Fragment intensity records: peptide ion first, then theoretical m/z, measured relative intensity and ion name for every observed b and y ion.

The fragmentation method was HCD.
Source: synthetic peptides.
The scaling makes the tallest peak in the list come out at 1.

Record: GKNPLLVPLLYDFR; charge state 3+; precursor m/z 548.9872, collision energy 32
175.119/0.060 [y1]
186.124/0.060 [b2]
255.655/0.020 [b5++]
300.167/0.060 [b3]
300.642/0.010 [y4++]
312.197/0.020 [b6++]
322.187/1.000 [y2]
357.184/0.010 [y5++]
361.732/0.020 [b7++]
397.219/0.020 [b4]
410.258/0.090 [b8++]
437.214/0.130 [y3]
462.253/0.490 [y7++]
466.800/0.010 [b9++]
510.303/0.130 [b5]
511.787/0.020 [y8++]
600.278/0.530 [y4]
623.388/0.440 [b6]
713.362/0.840 [y5]
722.456/0.340 [b7]
826.446/0.330 [y6]
923.499/0.880 [y7]
932.593/0.080 [b9]
1022.567/0.020 [y8]

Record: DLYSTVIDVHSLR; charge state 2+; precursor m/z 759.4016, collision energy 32
175.119/0.120 [y1]
229.118/0.560 [b2]
288.203/0.050 [y2]
375.235/0.160 [y3]
392.182/0.270 [b3]
420.240/0.050 [y7++]
469.775/0.060 [y8++]
479.214/0.070 [b4]
512.294/0.260 [y4]
520.298/0.070 [y9++]
563.814/0.110 [y10++]
580.261/0.030 [b5]
611.362/0.580 [y5]
645.346/0.200 [y11++]
679.330/0.040 [b6]
726.389/0.610 [y6]
792.414/0.030 [b7]
839.473/1.000 [y7]
938.542/0.880 [y8]
1039.589/0.730 [y9]
1126.621/0.900 [y10]
1289.685/0.270 [y11]

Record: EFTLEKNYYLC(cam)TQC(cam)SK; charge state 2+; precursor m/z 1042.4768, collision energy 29
147.113/0.120 [y1]
234.145/0.300 [y2]
277.118/0.290 [b2]
378.166/0.540 [b3]
394.175/0.610 [y3]
491.250/0.110 [b4]
522.234/0.200 [y4]
620.293/0.220 [b5]
623.282/0.490 [y5]
732.834/0.340 [y11++]
748.388/0.110 [b6]
783.312/0.850 [y6]
797.355/0.100 [y12++]
853.897/0.140 [y13++]
862.430/0.220 [b7]
896.396/0.710 [y7]
904.421/0.420 [y14++]
977.956/0.080 [y15++]
1025.494/0.400 [b8]
1059.460/0.660 [y8]
1188.557/0.110 [b9]
1222.523/0.520 [y9]
1301.641/0.170 [b10]
1336.566/1.000 [y10]
1464.661/0.650 [y11]
1593.704/0.320 [y12]
1706.788/0.060 [y13]

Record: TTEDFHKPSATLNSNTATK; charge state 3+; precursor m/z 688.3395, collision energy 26
147.113/0.090 [y1]
203.103/0.470 [b2]
248.160/0.130 [y2]
319.198/0.020 [y3]
420.245/0.020 [y4]
424.727/0.020 [y8++]
447.172/0.150 [b4]
475.251/0.020 [y9++]
534.288/0.030 [y5]
557.762/0.150 [b10++]
594.241/0.020 [b5]
602.812/0.400 [y12++]
608.286/0.180 [b11++]
621.320/0.610 [y6]
664.828/0.290 [b12++]
666.859/0.360 [y13++]
721.849/0.100 [b13++]
731.299/0.150 [b6]
735.363/0.960 [y7]
808.923/0.250 [y15++]
822.387/0.030 [b15++]
848.447/0.290 [y8]
859.394/0.240 [b7]
866.437/0.420 [y16++]
872.910/0.080 [b16++]
908.429/0.090 [b17++]
930.958/1.000 [y17++]
949.495/0.200 [y9]
958.953/0.090 [b18++]
981.482/0.080 [y18++]
1020.532/0.090 [y10]
1107.564/0.020 [y11]
1114.516/0.050 [b10]
1204.617/0.250 [y12]
1332.712/0.020 [y13]

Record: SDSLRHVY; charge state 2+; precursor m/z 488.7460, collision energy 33
182.081/0.250 [y1]
281.150/0.120 [y2]
290.098/0.070 [b3]
344.200/0.110 [y5++]
348.675/0.330 [b6++]
398.209/0.150 [b7++]
403.182/0.010 [b4]
418.208/0.050 [y3]
445.230/0.110 [y7++]
559.283/0.360 [b5]
574.310/0.100 [y4]
687.394/0.210 [y5]
696.342/1.000 [b6]
795.411/0.070 [b7]
889.453/0.080 [y7]

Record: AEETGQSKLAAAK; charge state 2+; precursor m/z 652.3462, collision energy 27
147.113/0.260 [y1]
201.087/0.640 [b2]
218.150/0.260 [y2]
289.187/0.190 [y3]
330.130/0.230 [b3]
360.224/0.170 [y4]
408.751/0.020 [y8++]
431.177/0.130 [b4]
437.261/0.100 [y9++]
472.738/0.020 [b9++]
473.308/0.130 [y5]
487.785/0.610 [y10++]
488.199/0.050 [b5]
508.256/0.040 [b10++]
552.306/1.000 [y11++]
579.293/0.020 [b12++]
601.403/0.110 [y6]
616.257/0.080 [b6]
616.828/0.340 [y12++]
688.435/0.360 [y7]
703.289/0.070 [b7]
816.494/0.160 [y8]
831.384/0.040 [b8]
873.515/0.630 [y9]
944.468/0.100 [b9]
974.563/0.520 [y10]
1015.505/0.150 [b10]
1086.543/0.240 [b11]
1103.605/0.400 [y11]
1157.580/0.190 [b12]

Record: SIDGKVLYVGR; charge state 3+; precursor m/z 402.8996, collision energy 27
166.108/0.010 [y3++]
175.119/0.110 [y1]
201.123/0.270 [b2]
232.140/0.220 [y2]
247.640/0.020 [y4++]
316.150/0.020 [b3]
331.209/0.350 [y3]
417.763/0.140 [y7++]
446.274/0.280 [y8++]
494.272/0.700 [y4]
501.267/0.030 [b5]
503.788/1.000 [y9++]
560.330/0.050 [y10++]
600.335/0.070 [b6]
607.356/0.940 [y5]
706.425/0.630 [y6]
713.419/0.040 [b7]